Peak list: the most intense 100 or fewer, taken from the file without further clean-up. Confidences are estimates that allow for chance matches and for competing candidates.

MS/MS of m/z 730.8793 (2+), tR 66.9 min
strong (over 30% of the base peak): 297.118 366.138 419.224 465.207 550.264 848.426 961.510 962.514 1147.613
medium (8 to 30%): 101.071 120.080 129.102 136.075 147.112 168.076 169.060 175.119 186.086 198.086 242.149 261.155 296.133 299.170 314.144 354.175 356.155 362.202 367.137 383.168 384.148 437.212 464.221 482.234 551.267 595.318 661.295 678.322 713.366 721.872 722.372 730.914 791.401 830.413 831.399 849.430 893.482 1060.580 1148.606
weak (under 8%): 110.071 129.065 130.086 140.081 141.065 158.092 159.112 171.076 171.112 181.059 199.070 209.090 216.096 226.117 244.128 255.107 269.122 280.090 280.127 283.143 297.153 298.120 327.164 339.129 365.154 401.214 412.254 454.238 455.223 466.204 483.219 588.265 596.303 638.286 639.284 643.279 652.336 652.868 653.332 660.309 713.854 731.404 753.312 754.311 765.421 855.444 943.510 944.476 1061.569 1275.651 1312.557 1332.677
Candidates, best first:
1. QGQSVIGLQMGTNK - 99%
Mods: none
Formula: C60H105N19O21S
Monoisotopic mass: 1459.7453 Da
Share of listed intensity explained: 69%
Cleavages seen: 13 of 13
Source protein: Transgelin (MEDL_38636, A0A8S3T4M4)
Location: 163-176
Precursor neutral mass: 1459.744 Da
Residues whose order the peaks leave open: none
Ion assignments:
- 101.071: a1
- 129.102: y1-H2O
- 130.086: y1-NH3
- 147.112: y1
- 158.092: a2
- 168.076: b2-H2O
- 169.060: b2-NH3
- 171.112: int IG
- 186.086: b2
- 198.086: int QS-H2O
- 216.096: int QS
- 242.149: int LQ
- 244.128: y2-NH3
- 261.155: y2
- 296.133: b3-H2O
- 297.118: b3-NH3
- 298.120: b3-NH3 M+1
- 299.170: int GLQ
- 314.144: b3
- 362.202: y3
- 383.168: b4-H2O
- 384.148: b4-NH3
- 401.214: y4-H2O
- 412.254: int IGLQ
- 419.224: y4
- 482.234: b5-H2O
- 483.219: b5-NH3
- 550.264: y5
- 551.267: y5 M+1
- 595.318: b6-H2O
- 596.303: b6-NH3
- 652.336: b7-H2O
- 660.309: y6-H2O
- 661.295: y6-NH3
- 678.322: y6
- 721.872: precursor-H2O++
- 722.372: precursor-H2O++ M+1
- 765.421: b8-H2O
- 791.401: y7
- 830.413: y8-H2O
- 831.399: y8-NH3
- 848.426: y8
- 849.430: y8 M+1
- 893.482: b9-H2O
- 944.476: y9-NH3
- 961.510: y9
- 962.514: y9 M+1
- 1060.580: y10
- 1147.613: y11
- 1332.677: y13

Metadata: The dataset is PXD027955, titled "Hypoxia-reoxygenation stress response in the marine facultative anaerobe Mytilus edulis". The analysed material came from Mytilus edulis. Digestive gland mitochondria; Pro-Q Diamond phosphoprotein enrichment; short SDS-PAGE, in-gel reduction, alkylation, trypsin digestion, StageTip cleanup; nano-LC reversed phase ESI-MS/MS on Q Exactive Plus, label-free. Conditions of this sample: material: digestive gland mitochondria; extract: phosphoprotein enrichment; treatment: hypoxia-reoxygenation (10 min anoxia, 15 min reoxygenation). Digestion was done with trypsin.